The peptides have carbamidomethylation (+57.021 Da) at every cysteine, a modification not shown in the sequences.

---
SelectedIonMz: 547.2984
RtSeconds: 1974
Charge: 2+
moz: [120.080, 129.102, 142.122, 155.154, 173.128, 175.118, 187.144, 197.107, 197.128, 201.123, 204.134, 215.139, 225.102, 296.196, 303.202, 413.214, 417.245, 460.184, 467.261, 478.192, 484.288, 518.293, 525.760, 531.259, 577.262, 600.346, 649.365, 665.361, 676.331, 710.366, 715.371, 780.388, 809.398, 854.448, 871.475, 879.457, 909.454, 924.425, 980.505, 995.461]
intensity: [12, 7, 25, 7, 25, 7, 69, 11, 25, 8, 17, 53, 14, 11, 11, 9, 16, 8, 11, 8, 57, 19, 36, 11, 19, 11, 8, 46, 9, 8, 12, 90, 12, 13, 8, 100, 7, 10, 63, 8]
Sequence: ITVDFTNVGK
Confidence: 99%
PTMs: none; Chemical formula: C49H80N12O16; Monoisotopic mass: 1092.5815 Da; Cleavages seen: 8 of 9; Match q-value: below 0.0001; Protein's organism: Flavobacterium johnsoniae; Measured neutral mass: 1092.582 Da; Residues whose order the peaks leave open: G9-K10
Interpreted peaks: 879.457 y_8 | 780.388 y_7 | 187.144 a_2 | 980.505 y_9 | 215.139 b_2 | 665.361 y_6 | 197.128 b_2-H2O | 173.128 int. TV-CO | 518.293 y_5 | 204.134 y_2 | 417.245 y_4 | 120.080 Imm-F | 296.196 b_3-H2O | 303.202 y_3 | 201.123 int. TV | 478.192 int. DFTN | 129.102 y_1-H2O

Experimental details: Source organism: Flavobacterium johnsoniae UW101. Sample details: strain: UW101; extract: SDS-PAGE gel bands, trypsin digest. The protein sample was treated with trypsin for digestion. Instrument: Orbitrap Fusion Lumos.